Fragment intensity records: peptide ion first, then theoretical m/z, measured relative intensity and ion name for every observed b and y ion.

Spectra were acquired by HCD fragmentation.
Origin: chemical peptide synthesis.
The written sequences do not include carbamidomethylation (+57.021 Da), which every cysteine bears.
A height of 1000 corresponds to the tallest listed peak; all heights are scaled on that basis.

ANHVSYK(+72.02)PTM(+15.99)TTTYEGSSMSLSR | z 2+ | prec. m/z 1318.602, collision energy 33
422.215(1000) "b4"
175.119(501) "y1"
323.146(265) "b3"
462.267(232) "y4"

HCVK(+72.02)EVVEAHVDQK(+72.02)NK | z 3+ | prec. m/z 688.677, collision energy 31
147.113(1000) "y1"
803.426(637) "y6"
834.434(563) "y13²⁺"
470.746(510) "y7²⁺"
940.485(447) "y7"
261.156(434) "y2"
506.265(393) "y8²⁺"
704.357(383) "y5"
883.968(316) "y14²⁺"
589.330(250) "y4"
924.461(210) "b7"
1140.564(174) "y9"
1239.633(138) "y10"
597.281(114) "b4"
570.786(110) "y9²⁺"
1467.744(80) "y12"
1338.701(63) "y11"
131.081(62) "y2²⁺"
631.303(51) "b10²⁺"
1261.599(38) "b10"
1667.860(29) "y13"
402.217(21) "y6²⁺"
669.854(14) "y11²⁺"
1011.522(14) "y8"
295.169(10) "y4²⁺"

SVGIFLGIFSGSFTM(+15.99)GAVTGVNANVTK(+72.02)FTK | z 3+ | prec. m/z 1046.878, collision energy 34
248.160(1000) "y2"
147.113(386) "y1"
357.213(356) "b4"
244.129(285) "b3"
674.387(177) "b7"
504.282(142) "b5"
617.366(96) "b6"
761.417(83) "y14²⁺"
1688.835(74) "b17"

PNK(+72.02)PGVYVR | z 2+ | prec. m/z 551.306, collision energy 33
690.393(1000) "y6"
412.219(239) "b3"
890.509(210) "y7"
1004.552(209) "y8"
212.103(201) "b2"
175.119(108) "y1"
593.341(107) "y5"
437.251(52) "y3"
345.700(42) "y6²⁺"
445.758(42) "y7²⁺"
536.319(18) "y4"
274.187(13) "y2"
665.362(11) "b6"
464.250(7) "b8²⁺"
828.425(7) "b7"
297.174(6) "y5²⁺"

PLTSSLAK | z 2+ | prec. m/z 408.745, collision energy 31
606.346(1000) "y6"
719.430(513) "y7"
147.113(360) "y1"
211.144(325) "b2"
218.150(203) "y2"
505.298(105) "y5"
399.224(65) "b4"
418.266(49) "y4"
486.256(44) "b5"
331.234(23) "y3"
253.153(22) "y5²⁺"
599.340(18) "b6"
303.676(2) "y6²⁺"
360.219(1) "y7²⁺"

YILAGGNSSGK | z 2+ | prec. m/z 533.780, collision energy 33
790.405(1000) "y9"
677.321(569) "y8"
606.284(506) "y7"
277.155(485) "b2"
575.319(339) "b6"
390.239(74) "b3"
549.263(74) "y6"
291.166(71) "y3"
378.198(64) "y4"
903.489(61) "y10"
204.134(45) "y2"
147.113(30) "y1"
492.241(24) "y5"
395.706(16) "y9²⁺"